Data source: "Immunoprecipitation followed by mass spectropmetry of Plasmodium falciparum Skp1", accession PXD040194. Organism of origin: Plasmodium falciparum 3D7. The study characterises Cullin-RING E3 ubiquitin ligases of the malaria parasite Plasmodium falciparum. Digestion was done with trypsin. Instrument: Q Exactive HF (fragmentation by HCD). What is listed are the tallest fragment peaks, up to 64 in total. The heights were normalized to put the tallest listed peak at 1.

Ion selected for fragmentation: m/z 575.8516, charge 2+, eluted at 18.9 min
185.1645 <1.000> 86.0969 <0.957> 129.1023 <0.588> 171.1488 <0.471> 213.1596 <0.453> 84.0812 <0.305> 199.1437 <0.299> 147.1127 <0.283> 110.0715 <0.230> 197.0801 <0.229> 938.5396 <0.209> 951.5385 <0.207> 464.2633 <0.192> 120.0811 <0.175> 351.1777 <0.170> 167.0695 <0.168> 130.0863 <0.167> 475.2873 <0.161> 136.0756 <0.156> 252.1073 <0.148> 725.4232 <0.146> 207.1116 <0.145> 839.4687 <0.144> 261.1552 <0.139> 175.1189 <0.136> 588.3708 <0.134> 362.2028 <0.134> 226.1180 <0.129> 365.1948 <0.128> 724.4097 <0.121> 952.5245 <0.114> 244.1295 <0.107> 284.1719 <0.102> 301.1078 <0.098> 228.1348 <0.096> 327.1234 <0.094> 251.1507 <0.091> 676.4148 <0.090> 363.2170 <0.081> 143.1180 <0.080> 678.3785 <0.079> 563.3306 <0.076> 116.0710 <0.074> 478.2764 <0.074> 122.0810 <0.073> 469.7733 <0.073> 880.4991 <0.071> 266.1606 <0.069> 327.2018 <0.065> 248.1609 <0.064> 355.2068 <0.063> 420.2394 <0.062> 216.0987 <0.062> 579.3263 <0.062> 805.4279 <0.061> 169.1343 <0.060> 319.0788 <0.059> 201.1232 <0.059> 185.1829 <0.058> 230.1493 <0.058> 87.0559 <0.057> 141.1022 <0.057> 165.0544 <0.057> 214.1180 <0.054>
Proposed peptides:
1) VIVNHLLTNK | almost certain, 99%
Mods: none
Elemental formula: C52H91N15O14
Theoretical neutral mass: 1149.6870 Da
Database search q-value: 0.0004
Protein: Uncharacterized protein (PF3D7_1353100, Q8IDG9)
Observed mass: 1149.689 Da
Peak identities: 84.0812 (immonium K-17), 86.0969 (immonium L/I), 87.0559 (immonium N), 110.0715 (immonium H), 129.1023 (y1-18), 130.0863 (y1-17), 147.1127 (y1), 185.1645 (a2), 213.1596 (b2), 214.1180 (VN internal), 216.0987 (TN internal), 244.1295 (y2-17), 251.1507 (HL internal), 252.1073 (NH internal), 261.1552 (y2), 327.2018 (IVN internal), 351.1777 (VNH internal), 362.2028 (y3), 363.2170 (y6^2), 365.1948 (NHL internal), 420.2394 (y7^2), 464.2633 (IVNH internal), 469.7733 (y8^2), 475.2873 (y4), 478.2764 (NHLL internal), 563.3306 (b5), 588.3708 (y5), 676.4148 (b6), 725.4232 (y6), 839.4687 (y7), 938.5396 (y8)